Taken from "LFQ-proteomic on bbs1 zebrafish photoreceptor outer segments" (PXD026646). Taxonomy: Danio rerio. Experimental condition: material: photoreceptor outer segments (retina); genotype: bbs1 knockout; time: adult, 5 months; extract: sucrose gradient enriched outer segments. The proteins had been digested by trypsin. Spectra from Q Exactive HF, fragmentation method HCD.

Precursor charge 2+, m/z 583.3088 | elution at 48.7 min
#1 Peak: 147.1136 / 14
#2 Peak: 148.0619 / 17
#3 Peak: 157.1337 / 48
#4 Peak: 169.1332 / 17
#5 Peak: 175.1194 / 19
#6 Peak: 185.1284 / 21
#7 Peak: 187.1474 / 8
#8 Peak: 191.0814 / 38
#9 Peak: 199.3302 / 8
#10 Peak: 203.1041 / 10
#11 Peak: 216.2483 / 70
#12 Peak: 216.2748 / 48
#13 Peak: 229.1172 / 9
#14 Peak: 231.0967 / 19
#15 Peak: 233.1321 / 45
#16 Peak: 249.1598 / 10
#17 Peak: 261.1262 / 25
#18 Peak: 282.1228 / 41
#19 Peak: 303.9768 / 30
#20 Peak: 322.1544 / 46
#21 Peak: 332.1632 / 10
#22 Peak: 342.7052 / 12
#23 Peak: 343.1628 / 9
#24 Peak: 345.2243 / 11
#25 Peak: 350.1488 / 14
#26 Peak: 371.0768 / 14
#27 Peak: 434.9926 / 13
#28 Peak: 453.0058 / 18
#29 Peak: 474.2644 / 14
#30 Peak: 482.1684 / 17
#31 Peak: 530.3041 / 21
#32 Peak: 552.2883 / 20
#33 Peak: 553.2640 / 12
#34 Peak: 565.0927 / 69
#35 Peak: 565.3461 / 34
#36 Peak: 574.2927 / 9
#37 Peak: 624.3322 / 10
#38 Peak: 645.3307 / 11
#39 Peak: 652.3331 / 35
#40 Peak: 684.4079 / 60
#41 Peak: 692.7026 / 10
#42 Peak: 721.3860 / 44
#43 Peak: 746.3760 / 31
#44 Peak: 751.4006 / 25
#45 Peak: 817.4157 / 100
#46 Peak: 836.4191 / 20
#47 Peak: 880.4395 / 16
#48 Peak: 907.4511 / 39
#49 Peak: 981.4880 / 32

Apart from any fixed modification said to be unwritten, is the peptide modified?
No, none to report.

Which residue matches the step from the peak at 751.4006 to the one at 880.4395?
They sit 129.0389 apart, and that matches glutamate (E) (residue mass 129.0426).

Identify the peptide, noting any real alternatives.
#1 AITEVVDQYK (confidence 0.99)

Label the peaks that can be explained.
157.1337 -> a2+; 652.3331 -> y5+; 981.4880 -> y8+; 751.4006 -> y6+; 185.1284 -> b2+; 880.4395 -> y7+; 147.1136 -> y1+; 553.2640 -> y4+
Another precursor seems to contribute: M(ox)LADPTGAFTK (2+), giving 261.1262 -> b2+; 332.1632 -> b3+; 624.3322 -> y6+; 721.3860 -> y7+; 836.4191 -> y8+; 907.4511 -> y9+